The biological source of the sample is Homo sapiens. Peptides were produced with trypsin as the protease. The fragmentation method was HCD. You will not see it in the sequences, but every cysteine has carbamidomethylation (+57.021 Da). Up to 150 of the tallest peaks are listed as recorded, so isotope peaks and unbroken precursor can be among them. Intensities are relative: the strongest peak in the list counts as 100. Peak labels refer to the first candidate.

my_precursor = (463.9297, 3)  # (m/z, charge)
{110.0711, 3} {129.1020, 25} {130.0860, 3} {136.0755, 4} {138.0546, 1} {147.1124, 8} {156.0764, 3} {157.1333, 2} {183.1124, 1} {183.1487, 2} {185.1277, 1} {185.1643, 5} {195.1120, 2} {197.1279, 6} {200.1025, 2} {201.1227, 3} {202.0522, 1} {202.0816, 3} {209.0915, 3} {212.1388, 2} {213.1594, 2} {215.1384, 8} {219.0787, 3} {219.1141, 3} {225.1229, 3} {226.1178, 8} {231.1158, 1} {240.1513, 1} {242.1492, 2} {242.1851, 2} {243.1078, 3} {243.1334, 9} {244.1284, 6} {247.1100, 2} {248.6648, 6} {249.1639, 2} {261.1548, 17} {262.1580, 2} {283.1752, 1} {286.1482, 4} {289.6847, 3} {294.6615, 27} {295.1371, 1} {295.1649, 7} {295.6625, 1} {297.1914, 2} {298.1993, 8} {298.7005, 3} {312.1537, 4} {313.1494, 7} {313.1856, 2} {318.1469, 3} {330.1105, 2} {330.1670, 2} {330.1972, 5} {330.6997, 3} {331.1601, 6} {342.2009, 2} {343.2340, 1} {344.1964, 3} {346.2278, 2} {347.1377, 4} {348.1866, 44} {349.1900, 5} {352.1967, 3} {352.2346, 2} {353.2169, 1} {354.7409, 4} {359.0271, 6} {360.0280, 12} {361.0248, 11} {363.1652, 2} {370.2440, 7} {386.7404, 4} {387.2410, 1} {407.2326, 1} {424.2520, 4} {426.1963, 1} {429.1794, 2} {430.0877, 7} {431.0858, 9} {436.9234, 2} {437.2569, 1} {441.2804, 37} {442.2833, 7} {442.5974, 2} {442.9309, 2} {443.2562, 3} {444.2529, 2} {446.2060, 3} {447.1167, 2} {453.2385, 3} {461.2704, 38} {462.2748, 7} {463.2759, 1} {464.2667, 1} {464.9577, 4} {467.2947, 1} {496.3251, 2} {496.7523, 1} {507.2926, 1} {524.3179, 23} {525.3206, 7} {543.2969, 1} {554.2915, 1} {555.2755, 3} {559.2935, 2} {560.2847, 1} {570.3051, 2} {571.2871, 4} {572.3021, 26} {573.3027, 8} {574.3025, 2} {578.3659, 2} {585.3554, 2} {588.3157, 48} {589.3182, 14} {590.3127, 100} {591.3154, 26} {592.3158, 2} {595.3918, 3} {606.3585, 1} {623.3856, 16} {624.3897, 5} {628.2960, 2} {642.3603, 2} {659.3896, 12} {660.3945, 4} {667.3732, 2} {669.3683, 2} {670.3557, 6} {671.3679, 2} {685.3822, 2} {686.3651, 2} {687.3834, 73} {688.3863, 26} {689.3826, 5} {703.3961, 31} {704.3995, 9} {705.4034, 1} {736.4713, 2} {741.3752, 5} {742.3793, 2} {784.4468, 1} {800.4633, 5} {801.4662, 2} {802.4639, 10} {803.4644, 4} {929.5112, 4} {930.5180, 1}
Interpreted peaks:
147.1124: y1
261.1548: y2
348.1866: y3
461.2704: y4
590.3127: y5
703.3961: y6
802.4639: y7
242.1851: b2
370.2440: b3
441.2804: b4
588.3157: b5
294.6615: b5^2
687.3834: b6
344.1964: b6^2
800.4633: b7
929.5112: b8
129.1020: y1-H2O
130.0860: y1-NH3
244.1284: y2-NH3
331.1601: y3-NH3
443.2562: y4-H2O
572.3021: y5-H2O
685.3822: y6-H2O
686.3651: y6-NH3
784.4468: y7-H2O
352.2346: b3-H2O
353.2169: b3-NH3
424.2520: b4-NH3
212.1388: b4-H2O^2
524.3179: b5-CH4SO
570.3051: b5-H2O
571.2871: b5-NH3
286.1482: b5-NH3^2
623.3856: b6-CH4SO
669.3683: b6-H2O
670.3557: b6-NH3
736.4713: b7-CH4SO
659.3896: a6
442.5974: prec-CH4SO^3
183.1124: internal IS-H2O
185.1643: internal VI-CO
200.1025: internal QA
201.1227: internal IS
202.0816: internal SN
213.1594: internal VI
215.1384: internal IE-CO
219.0787: internal AM[+15.9949]
219.1141: internal M[+15.9949]V-CO
225.1229: internal IE-H2O
242.1492: internal LQ
243.1334: internal IE
247.1100: internal M[+15.9949]V
312.1537: internal EIS-H2O
313.1856: internal LQA
318.1469: internal AM[+15.9949]V
330.1670: internal EIS
342.2009: internal VIE
347.1377: internal QAM[+15.9949]
446.2060: internal QAM[+15.9949]V
262.1580: y2 M+1
295.1649: b5^2 M+1
349.1900: y3 M+1
442.2833: b4 M+1
442.9309: prec-CH4SO^3 M+1
462.2748: y4 M+1
463.2759: y4 M+2
525.3206: b5-CH4SO M+1
573.3027: y5-H2O M+1
574.3025: y5-H2O M+2
589.3182: b5 M+1
591.3154: y5 M+1
592.3158: y5 M+2
624.3897: b6-CH4SO M+1
660.3945: a6 M+1
688.3863: b6 M+1
704.3995: y6 M+1
705.4034: y6 M+2
801.4662: b7 M+1
803.4644: y7 M+1
930.5180: b8 M+1
Sequence: KLQAM[+15.9949]VIEISNK, 0.99
Mods: oxidation on M5
Calculated monoisotopic mass: 1388.7697 Da
Intensity explained: 80%
Protein: Cyclic AMP-responsive element-binding protein 3 (CREB3, O43889)
Residues: 212-223
Order taken from the database: K1-L2